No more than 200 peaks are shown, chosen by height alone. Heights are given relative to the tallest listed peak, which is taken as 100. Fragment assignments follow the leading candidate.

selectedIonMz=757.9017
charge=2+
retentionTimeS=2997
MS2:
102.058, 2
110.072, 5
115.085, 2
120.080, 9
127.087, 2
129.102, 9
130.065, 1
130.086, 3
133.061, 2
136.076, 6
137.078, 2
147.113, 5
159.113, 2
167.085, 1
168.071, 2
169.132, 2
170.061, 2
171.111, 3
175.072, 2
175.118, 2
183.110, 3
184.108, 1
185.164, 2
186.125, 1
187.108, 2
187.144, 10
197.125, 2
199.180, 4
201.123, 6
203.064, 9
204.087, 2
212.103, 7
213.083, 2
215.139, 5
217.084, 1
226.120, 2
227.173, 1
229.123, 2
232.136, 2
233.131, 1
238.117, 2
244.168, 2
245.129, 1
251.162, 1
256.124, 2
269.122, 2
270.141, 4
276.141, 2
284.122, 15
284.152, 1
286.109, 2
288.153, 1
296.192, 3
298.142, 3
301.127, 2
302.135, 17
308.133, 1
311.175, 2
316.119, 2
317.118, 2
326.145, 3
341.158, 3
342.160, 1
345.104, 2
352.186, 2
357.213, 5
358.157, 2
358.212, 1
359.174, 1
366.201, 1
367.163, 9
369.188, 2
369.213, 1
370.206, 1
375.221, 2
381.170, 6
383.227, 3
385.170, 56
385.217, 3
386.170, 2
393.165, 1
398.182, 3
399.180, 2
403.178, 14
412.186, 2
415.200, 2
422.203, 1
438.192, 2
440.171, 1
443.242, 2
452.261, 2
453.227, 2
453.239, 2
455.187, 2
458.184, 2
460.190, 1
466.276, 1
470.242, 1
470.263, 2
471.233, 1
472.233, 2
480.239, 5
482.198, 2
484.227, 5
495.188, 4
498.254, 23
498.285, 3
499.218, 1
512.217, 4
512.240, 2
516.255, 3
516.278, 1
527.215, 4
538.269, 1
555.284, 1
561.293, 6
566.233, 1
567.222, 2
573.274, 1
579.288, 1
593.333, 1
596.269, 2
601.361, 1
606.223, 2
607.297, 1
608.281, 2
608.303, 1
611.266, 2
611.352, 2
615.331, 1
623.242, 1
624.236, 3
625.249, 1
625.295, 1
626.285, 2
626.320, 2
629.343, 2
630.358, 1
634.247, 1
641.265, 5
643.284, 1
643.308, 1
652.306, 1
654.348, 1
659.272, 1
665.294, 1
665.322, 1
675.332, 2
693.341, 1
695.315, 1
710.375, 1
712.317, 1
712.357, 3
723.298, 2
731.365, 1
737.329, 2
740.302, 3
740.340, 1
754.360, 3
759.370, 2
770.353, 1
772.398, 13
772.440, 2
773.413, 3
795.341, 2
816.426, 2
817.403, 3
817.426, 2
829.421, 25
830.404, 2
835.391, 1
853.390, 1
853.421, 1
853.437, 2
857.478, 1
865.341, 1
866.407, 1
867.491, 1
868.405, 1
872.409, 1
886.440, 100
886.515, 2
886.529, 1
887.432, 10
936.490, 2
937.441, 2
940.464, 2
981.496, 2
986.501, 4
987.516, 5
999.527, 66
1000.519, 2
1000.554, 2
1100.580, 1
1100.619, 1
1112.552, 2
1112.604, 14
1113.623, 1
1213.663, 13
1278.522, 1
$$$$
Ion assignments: 129.102 [y1-H2O]; 130.086 [y1-NH3]; 147.113 [y1]; 159.113 [int(SV-CO)]; 171.111 [int(LG)]; 175.072 [a2]; 184.108 [int(PN-CO)]; 187.108 [int(SV)]; 187.144 [int(TI-CO)]; 199.180 [int(IL-CO)]; 201.123 [int(VT)]; 203.064 [b2]; 212.103 [int(PN)]; 215.139 [int(TI)]; 227.173 [int(IL)]; 269.122 [int(GPN)]; 284.122 [b3-H2O]; 288.153 [int(SVT)]; 301.127 [int(NW)]; 302.135 [b3]; 326.145 [int(GGPN)]; 357.213 [y3-H2O]; 375.221 [y3]; 385.170 [b4-H2O]; 386.170 [b4-H2O isotope]; 398.182 [int(PNW)]; 403.178 [b4]; 415.200 [int(WEV)]; 498.254 [b5-H2O]; 561.293 [y4]; 611.352 [b6-H2O]; 629.343 [b6]; 675.332 [y5]; 772.398 [y6]; 829.421 [y7]; 886.440 [y8]; 936.490 [b10-H2O]; 981.496 [y9-H2O]; 999.527 [y9]; 1112.604 [y10]; 1213.663 [y11]
Peptide call: DSVTILGGPNWEVK
Estimated probability: 0.99
Alternative assignments: none close
Monoisotopic mass: 1513.7777 Da | Precursor error: +7.4 ppm | Matched intensity: 59% | Protein match: Peroxidase (A0A803NSN1) | Neutral mass: 1513.789 Da

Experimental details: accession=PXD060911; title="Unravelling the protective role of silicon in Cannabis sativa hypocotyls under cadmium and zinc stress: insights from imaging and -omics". This sample is of Cannabis sativa origin. Protease: trypsin. Fragment spectra were generated by CID and measured on TripleTOF 6600.